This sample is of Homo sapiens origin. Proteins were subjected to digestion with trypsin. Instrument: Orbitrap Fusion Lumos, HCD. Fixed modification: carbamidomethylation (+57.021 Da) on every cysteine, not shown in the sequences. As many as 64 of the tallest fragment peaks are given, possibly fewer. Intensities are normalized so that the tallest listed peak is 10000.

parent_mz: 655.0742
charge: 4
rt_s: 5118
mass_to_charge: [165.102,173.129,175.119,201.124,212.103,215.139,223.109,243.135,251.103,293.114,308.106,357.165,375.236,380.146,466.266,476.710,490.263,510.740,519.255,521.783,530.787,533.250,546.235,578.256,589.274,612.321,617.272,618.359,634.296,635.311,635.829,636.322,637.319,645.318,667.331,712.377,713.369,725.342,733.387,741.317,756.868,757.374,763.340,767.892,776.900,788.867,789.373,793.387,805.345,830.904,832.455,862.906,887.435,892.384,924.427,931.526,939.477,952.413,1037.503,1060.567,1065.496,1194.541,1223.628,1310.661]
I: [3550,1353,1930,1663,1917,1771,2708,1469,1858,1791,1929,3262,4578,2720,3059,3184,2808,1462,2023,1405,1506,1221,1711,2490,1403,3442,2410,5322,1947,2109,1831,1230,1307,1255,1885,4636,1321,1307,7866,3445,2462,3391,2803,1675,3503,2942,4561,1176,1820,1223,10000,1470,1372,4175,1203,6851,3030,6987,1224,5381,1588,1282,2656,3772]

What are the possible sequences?
FCNRYPNIELSYEVVDKDSIR
Probability correct: 0.99

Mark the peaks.
173.129 internal-LS-CO | 175.119 y1 | 201.124 internal-LS | 212.103 internal-PN | 215.139 internal-IE-CO | 223.109 internal-SY-CO | 243.135 internal-IE | 251.103 internal-SY | 293.114 internal-YE | 308.106 b2 | 375.236 y3 | 380.146 internal-SYE | 466.266 y8^2+ | 476.710 b7^2+ | 490.263 y4 | 521.783 y9-H2O^2+ | 530.787 y9^2+ | 533.250 b8^2+ | 578.256 b4 | 612.321 y10^2+ | 618.359 y5 | 712.377 y12^2+ | 733.387 y6 | 741.317 b5 | 767.892 y13-H2O^2+ | 776.900 y13^2+ | 832.455 y7 | 931.526 y8 | 952.413 b7 | 1037.503 a8 | 1060.567 y9 | 1065.496 b8 | 1194.541 b9 | 1223.628 y10 | 1310.661 y11

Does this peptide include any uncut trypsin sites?
n = 2; after R4 and K17.

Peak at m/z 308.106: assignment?
You are looking at b2 at m/z 308.106, which corresponds to the first 2 residues (FC), charge 1+.

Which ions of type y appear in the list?
y1, y3, y4, y5, y6, y7, y8, y9, y10, y11, y12 and y13.